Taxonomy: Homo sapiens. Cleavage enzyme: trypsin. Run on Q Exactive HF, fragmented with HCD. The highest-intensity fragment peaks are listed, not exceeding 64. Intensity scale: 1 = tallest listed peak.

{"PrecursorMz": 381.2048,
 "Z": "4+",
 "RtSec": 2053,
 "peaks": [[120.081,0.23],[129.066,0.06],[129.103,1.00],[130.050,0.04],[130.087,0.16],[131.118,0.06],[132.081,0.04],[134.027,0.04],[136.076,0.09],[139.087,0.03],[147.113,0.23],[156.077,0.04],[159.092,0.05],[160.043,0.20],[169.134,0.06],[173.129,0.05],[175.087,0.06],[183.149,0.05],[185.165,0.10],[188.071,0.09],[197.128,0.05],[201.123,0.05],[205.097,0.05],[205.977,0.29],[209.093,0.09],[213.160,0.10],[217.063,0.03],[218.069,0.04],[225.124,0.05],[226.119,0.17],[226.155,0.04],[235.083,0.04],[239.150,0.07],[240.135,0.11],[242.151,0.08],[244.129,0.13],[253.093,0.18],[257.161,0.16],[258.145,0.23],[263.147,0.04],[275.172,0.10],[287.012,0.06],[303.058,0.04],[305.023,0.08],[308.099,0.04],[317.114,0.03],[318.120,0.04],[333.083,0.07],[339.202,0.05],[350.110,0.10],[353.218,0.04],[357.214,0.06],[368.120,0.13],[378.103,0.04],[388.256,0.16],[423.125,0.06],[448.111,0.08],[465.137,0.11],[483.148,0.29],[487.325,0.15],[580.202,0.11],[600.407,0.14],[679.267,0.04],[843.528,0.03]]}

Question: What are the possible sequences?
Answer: DDHDPVDKIVLQK, probability 0.98

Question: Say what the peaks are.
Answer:
y1-H2O+	129.10
b4+	483.15
y1+	147.11
y2-NH3+	258.15
y1-NH3+	130.09
y2-H2O+	257.16
y3+	388.26
y4+	487.33
y5+	600.41
b3+	368.12
b4-H2O+	465.14
b5+	580.20
b3-H2O+	350.11
y2+	275.17
internal DKI	357.21
b6+	679.27
y7+	843.53

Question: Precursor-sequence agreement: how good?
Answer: m/z (calc) = 381.2031; error = +4.3 ppm.